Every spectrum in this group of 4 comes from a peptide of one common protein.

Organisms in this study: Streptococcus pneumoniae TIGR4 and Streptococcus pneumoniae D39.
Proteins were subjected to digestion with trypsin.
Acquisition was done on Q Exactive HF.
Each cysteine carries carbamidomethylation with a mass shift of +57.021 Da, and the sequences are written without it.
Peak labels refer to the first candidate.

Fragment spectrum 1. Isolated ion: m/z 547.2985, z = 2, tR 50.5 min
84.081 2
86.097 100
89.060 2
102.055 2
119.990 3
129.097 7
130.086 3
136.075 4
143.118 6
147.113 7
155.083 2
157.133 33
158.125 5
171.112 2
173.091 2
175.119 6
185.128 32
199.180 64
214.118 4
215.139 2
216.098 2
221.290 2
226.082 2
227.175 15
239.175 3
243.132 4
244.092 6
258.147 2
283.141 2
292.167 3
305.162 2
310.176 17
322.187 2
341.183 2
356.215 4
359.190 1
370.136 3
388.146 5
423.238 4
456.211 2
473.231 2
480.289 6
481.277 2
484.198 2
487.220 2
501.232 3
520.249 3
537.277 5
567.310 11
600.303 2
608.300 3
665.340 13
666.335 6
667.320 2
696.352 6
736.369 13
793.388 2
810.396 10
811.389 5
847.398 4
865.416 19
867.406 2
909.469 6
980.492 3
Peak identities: 84.081 is imm. K-NH3 | 86.097 is imm. L/I | 102.055 is imm. E | 130.086 is y1-NH3+ | 136.075 is imm. Y | 143.118 is int(AV-CO) | 147.113 is y1+ | 157.133 is a2+ | 171.112 is int(AV) | 185.128 is b2+ | 214.118 is int(VN) | 216.098 is int(NE-CO) | 226.082 is int(NE-H2O) | 244.092 is int(NE) | 258.147 is int(SGI) | 292.167 is y2-H2O+ | 310.176 is y2+ | 388.146 is int(NESG) | 480.289 is y4+ | 567.310 is y5+ | 696.352 is y6+ | 793.388 is y7-NH3+ | 810.396 is y7+ | 909.469 is y8+ | 980.492 is y9+
Rank 1: LAVNESGIYK
Match confidence: confident
Other candidates: nothing close
Probable co-eluting peptide: LIEAGANTFR, charge 2, m/z 546.30; its peaks: 175.119 is y1+ | 227.175 is b2+ | 322.187 is y2+ | 356.215 is b3+ | 423.238 is y3+ | 537.277 is y4+ | 665.340 is y6+ | 736.369 is y7+ | 865.416 is y8+

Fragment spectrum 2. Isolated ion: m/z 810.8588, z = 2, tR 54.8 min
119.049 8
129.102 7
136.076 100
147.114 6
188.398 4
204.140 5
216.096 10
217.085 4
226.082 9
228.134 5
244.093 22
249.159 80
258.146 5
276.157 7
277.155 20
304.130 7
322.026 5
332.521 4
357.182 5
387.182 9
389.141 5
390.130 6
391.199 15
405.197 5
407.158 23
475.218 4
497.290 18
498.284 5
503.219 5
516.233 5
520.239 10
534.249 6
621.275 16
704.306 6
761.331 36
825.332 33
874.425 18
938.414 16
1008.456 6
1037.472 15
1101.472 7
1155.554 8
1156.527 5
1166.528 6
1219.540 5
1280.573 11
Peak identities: 129.102 is y1-H2O+ | 136.076 is imm. Y | 147.114 is y1+ | 216.096 is int(NE-CO) | 226.082 is int(NE-H2O) | 228.134 is int(IN) | 244.093 is int(NE) | 249.159 is a2+ | 258.146 is y2-H2O+ | 276.157 is y2+ | 277.155 is b2+ | 387.182 is y3-H2O+ | 391.199 is b3+ | 405.197 is y3+ | 407.158 is int(NEY) | 503.219 is b4-NH3+ | 516.233 is y4-H2O+ | 520.239 is b4+ | 534.249 is y4+ | 621.275 is y5+ | 761.331 is y7-CH4SO+ | 825.332 is y7+ | 938.414 is y8+ | 1101.472 is y9+ | 1166.528 is y10-CH4SO+ | 1280.573 is y11-CH4SO+
Rank 1: YINEYLGM[Oxidation]SEEEK
Match confidence: confident
Other candidates: nothing close

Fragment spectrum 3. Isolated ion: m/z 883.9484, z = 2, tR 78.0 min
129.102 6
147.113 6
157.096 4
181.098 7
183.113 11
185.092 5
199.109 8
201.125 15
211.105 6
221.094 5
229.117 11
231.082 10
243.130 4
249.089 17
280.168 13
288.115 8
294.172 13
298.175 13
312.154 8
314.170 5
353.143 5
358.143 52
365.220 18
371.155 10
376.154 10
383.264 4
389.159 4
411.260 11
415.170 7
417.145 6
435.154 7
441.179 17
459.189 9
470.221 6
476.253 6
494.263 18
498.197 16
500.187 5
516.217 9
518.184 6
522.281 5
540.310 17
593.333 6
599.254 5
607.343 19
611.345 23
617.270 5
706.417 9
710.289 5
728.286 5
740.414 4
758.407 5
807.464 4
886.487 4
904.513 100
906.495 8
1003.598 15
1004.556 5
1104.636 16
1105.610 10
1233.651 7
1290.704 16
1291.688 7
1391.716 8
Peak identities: 129.102 is y1-H2O+ | 147.113 is y1+ | 181.098 is int(PT-H2O) | 199.109 is int(PT) | 201.125 is a2+ | 211.105 is b2-H2O+ | 221.094 is int(M[Oxidation]T-CO) | 229.117 is b2+ | 231.082 is int(M[Oxidation]T-H2O) | 249.089 is int(M[Oxidation]T) | 280.168 is int(TVP-H2O) | 298.175 is int(TVP) | 312.154 is b3-CH4SO+ | 314.170 is int(LEA) | 358.143 is b3-H2O+ | 365.220 is y3+ | 376.154 is b3+ | 411.260 is int(PTVL) | 435.154 is int(M[Oxidation]TGE) | 459.189 is b4-H2O+ | 476.253 is y4-H2O+ | 494.263 is y4+ | 516.217 is b5-H2O+ | 607.343 is y5+ | 611.345 is int(PTVLEA) | 706.417 is y6+ | 807.464 is y7+ | 886.487 is y8-H2O+ | 904.513 is y8+ | 1003.598 is y9+ | 1104.636 is y10+ | 1233.651 is y11+ | 1290.704 is y12+ | 1391.716 is y13+
Rank 1: EVM[Oxidation]TGETVPTVLEAFK
Match confidence: confident
Other candidates: nothing close

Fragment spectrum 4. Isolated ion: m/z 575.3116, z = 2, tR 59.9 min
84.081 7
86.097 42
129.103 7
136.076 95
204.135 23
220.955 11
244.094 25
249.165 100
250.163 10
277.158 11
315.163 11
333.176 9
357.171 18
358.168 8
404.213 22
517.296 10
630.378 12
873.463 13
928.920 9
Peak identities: 84.081 is imm. K-NH3 | 86.097 is imm. L/I | 129.103 is y1-H2O+ | 136.076 is imm. Y | 204.135 is y2+ | 244.094 is int(DQ) | 277.158 is b2+ | 315.163 is y3-H2O+ | 333.176 is y3+ | 404.213 is y4+ | 517.296 is y5+ | 630.378 is y6+ | 873.463 is y8+
Rank 1: YIDQLLAEGK
Match confidence: confident
Other candidates: nothing close

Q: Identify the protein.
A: Glutamate--tRNA ligase (gltX, Q04IA3, Streptococcus pneumoniae).

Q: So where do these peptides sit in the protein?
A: YIDQLLAEGK (92-101), YINEYLGMSEEEK (128-140), LAVNESGIYK (158-167), EVMTGETVPTVLEAFK (395-410).

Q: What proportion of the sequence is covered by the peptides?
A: The peptides include 49 of the 486 residues of the protein (10%).